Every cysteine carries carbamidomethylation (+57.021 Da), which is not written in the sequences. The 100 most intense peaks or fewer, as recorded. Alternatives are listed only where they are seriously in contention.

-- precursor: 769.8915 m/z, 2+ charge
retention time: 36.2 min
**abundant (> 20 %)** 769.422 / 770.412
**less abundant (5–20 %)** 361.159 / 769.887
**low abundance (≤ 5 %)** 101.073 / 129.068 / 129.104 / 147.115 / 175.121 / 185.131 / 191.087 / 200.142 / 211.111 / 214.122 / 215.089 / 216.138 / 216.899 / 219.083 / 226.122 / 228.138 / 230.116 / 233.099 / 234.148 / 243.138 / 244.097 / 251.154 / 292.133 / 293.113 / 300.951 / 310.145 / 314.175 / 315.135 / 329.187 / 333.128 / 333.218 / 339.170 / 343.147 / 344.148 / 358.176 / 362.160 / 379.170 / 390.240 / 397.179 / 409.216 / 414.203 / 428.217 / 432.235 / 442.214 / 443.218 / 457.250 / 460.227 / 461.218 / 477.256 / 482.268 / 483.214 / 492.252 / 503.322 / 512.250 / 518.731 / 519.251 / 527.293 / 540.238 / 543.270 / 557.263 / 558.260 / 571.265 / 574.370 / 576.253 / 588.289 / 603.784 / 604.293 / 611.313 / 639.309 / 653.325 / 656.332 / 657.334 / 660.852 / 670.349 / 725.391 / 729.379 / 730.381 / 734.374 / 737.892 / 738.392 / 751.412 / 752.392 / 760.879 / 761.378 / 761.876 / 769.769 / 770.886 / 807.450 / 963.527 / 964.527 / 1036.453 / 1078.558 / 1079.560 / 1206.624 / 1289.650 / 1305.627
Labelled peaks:
ion	m/z
y1+ +K	147.115
y2+ +S	234.148
y3+ +V	333.218
y4+ +G	390.240
y5+ +L	503.322
y9+	963.527
y9++	482.268
y10+ +D	1078.558
y12++ +NK	660.852
b2+ +M(ox)A	219.083
b3+ +N	333.128
b5+ +KD	576.253
b8++ +PYE	483.214
b9+ +A	1036.453
b9++	518.731
b11++ +LG	603.784
b12+ +V	1305.627
b12++	653.325
y1-H2O+	129.104
y2-H2O+	216.138
b4-H2O+	443.218
b5-CH4SO+	512.250
a2+	191.087
precursor-CH4SO++	737.892
precursor-H2O++	760.879
precursor-NH3++	761.378
precursor++	769.887
internal EAL	314.175
internal NKD	358.176
precursor-CH4SO++ M+1	738.392
precursor-NH3++ M+1	761.876
y9+ M+1	964.527
y10+ M+1	1079.560
Likeliest peptide: M(ox)ANKDPYEALGVSK [firm, 99%]
Formula: C66H107N17O23S; Precursor error: +15.5 ppm; Share of listed intensity explained: 24%; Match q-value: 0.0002; Protein: Chaperone protein DnaJ (dnaJ, A0A1D2LEQ7); Taxon: Brochothrix thermosphacta

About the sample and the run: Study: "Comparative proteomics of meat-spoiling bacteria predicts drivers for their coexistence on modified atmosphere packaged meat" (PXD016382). Experimental condition: material: bacterial cells; medium: meat simulation medium; time: exponential growth phase. The proteins underwent trypsin digestion. The spectra come from Q Exactive HF-X, and fragmentation was by HCD.